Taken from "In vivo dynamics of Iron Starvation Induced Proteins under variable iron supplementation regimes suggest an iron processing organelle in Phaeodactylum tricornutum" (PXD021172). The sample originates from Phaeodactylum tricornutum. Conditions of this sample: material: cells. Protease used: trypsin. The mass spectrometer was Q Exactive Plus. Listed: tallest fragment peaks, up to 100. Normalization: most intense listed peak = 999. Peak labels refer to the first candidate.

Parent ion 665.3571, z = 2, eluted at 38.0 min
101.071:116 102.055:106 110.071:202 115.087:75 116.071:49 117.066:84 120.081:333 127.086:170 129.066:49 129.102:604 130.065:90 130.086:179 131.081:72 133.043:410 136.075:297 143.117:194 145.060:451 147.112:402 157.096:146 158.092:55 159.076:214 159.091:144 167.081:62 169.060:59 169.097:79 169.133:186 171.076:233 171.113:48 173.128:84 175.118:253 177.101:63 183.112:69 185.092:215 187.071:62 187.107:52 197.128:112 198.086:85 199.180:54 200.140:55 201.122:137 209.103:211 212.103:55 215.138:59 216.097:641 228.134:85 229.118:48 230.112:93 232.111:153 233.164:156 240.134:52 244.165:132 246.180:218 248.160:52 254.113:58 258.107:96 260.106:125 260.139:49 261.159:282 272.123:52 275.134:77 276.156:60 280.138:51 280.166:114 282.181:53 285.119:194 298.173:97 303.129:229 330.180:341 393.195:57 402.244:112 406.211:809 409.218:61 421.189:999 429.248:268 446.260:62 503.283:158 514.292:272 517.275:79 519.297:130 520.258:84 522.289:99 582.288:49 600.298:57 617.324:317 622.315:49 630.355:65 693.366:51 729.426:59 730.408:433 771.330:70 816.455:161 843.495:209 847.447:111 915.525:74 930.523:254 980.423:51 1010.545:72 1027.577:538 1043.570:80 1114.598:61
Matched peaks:
* 147.112 = y_1 +K
* 276.156 = y_2 +E
* 446.260 = y_4 +GL
* 503.283 = y_5 +G
* 617.324 = y_6 +N
* 730.408 = y_7 +L
* 843.495 = y_8 +I
* 930.523 = y_9 +S
* 1027.577 = y_10 +P
* 514.292 = y_10(2+)
* 1114.598 = y_11 +S
* 145.060 = b_2 +SG
* 216.097 = b_3 +A
* 303.129 = b_4 +S
* 600.298 = b_7 +PSI
* 129.102 = y_1-H2O
* 130.086 = y_1-NH3
* 1010.545 = y_10-NH3
* 198.086 = b_3-H2O
* 285.119 = b_4-H2O
* 582.288 = b_7-H2O
* 117.066 = a_2
* 275.134 = a_4
* 228.134 = internal GGL
* 254.113 = internal SPS-H2O
* 272.123 = internal SPS
* 280.166 = internal PSI-H2O
* 298.173 = internal PSI
* 102.055 = immonium E
Assignment: SGASPSILNGGLEK (0.99)
PTMs: none; Chemical formula: C56H96N16O21; Matched intensity: 37%; From protein: Protein fucoxanthin chlorophyll a/c protein (Lhcr8, B7FQS0); Location: 128-141; Organism: Phaeodactylum tricornutum; Neutral mass: 1328.700 Da; Order not shown by the fragments: S1-G2, G11-L12